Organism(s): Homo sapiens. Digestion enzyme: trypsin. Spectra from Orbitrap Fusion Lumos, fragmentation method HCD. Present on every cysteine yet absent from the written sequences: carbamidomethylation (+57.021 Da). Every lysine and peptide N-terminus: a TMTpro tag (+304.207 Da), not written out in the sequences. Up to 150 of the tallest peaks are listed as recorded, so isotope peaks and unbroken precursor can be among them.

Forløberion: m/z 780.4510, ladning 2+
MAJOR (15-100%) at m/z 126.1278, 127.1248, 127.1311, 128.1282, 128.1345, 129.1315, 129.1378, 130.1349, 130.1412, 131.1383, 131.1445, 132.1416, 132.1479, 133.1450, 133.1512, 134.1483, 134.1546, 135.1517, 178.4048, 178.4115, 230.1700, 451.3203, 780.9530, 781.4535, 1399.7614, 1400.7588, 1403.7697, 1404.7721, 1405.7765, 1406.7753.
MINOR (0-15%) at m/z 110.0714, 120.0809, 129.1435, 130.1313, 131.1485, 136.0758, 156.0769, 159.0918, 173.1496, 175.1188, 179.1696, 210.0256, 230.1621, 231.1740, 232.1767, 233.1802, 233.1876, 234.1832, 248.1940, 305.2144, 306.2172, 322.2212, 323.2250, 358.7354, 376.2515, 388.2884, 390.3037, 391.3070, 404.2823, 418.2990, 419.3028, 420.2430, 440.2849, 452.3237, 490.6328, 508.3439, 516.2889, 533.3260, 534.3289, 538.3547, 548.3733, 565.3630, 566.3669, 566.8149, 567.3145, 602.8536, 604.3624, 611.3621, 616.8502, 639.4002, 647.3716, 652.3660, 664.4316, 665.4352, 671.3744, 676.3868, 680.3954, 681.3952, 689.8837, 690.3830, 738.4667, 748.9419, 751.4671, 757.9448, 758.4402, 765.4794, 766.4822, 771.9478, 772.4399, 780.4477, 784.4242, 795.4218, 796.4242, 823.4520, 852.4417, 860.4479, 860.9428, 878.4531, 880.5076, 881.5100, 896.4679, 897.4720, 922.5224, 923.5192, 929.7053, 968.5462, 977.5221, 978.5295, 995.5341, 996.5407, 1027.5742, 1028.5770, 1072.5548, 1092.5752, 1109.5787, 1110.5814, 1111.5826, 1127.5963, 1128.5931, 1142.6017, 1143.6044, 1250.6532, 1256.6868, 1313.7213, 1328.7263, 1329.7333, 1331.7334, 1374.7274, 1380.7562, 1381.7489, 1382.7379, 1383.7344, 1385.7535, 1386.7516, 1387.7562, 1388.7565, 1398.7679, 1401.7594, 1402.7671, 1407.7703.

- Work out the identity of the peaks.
  immonium F	120.0809
reporter ion	126.1278
reporter ion	127.1248
reporter ion	127.1311
reporter ion	128.1282
reporter ion	128.1345
reporter ion	129.1315
reporter ion	129.1378
reporter ion	129.1435
reporter ion	130.1313
reporter ion	130.1349
reporter ion	130.1412
reporter ion	131.1383
reporter ion	131.1445
reporter ion	131.1485
reporter ion	132.1416
reporter ion	132.1479
reporter ion	133.1450
reporter ion	133.1512
reporter ion	134.1483
reporter ion	134.1546
reporter ion	135.1517
whole tag	305.2144
whole tag M+1	306.2172
a1	390.3037
a1 M+1	391.3070
b1	418.2990
b1 M+1	419.3028
y1	451.3203
y1 M+1	452.3237
b2	533.3260
b2 M+1	534.3289
y2	565.3630
y2 M+1	566.3669
y3	664.4316
b3	680.3954
y4	765.4794
y4 M+1	766.4822
prec²⁺	780.4477
b4	795.4218
b5-H2O	878.4531
y5	880.5076
b5	896.4679
b6-H2O	977.5221
b6-H2O M+1	978.5295
b6	995.5341
y6	1027.5742
b7	1109.5787
y7	1142.6017

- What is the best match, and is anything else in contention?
  IDFDTVNK, very strong, 99%